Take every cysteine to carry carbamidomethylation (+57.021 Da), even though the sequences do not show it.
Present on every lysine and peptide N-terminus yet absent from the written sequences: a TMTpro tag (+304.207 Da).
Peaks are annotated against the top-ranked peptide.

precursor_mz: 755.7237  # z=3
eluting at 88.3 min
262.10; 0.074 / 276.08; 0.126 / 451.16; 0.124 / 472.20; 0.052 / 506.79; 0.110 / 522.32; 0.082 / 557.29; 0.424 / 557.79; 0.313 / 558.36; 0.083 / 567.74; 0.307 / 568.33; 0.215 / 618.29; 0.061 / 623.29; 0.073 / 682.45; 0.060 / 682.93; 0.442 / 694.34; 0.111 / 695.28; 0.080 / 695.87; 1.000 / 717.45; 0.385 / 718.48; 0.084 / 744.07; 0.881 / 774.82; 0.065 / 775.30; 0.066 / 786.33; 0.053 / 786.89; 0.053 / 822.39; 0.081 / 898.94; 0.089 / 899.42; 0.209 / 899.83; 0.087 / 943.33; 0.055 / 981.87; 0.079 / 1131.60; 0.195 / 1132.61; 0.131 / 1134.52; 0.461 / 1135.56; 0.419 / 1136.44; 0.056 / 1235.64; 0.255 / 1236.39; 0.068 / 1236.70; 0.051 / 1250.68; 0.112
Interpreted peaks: 262.10 = y4^2, 451.16 = y3, 522.32 = y4, 567.74 = y10^2, 618.29 = y11^2, 623.29 = y5, 694.34 = y6, 717.45 = b4, 718.48 = b4 13C, 774.82 = y14^2, 786.89 = b12^2, 822.39 = b13^2 or y15-18^2, 898.94 = b15-18^2, 1131.60 = b8, 1132.61 = b8 13C, 1134.52 = y10, 1135.56 = y10 13C, 1235.64 = y11
Best match: LADLPESTPEDVATAFER (90%)
Calculated mass: 2264.1497 Da; Mass error: -0.2 ppm; Intensity explained: 40%; Backbone bonds with an ion: 7 of 17; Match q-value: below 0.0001; Protein: succinate-semialdehyde dehydrogenase (NADP(+)) (KY5_4868, A0A291QED9); Location: 59-76; Neutral mass: 2264.149 Da; Order not shown by the fragments: L1-L4, P5-S7, P9-V12, F16-R18

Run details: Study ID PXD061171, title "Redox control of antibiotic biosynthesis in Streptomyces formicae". Sample origin: Streptomyces formicae. The sample: material: whole-cell biomass; medium: SFM agar; time: 5 days growth. The peptides come from proteins digested with trypsin. MS2 spectra: CID, acquired on Orbitrap Eclipse. MS2 resolution: low (0.5 m/z tolerance).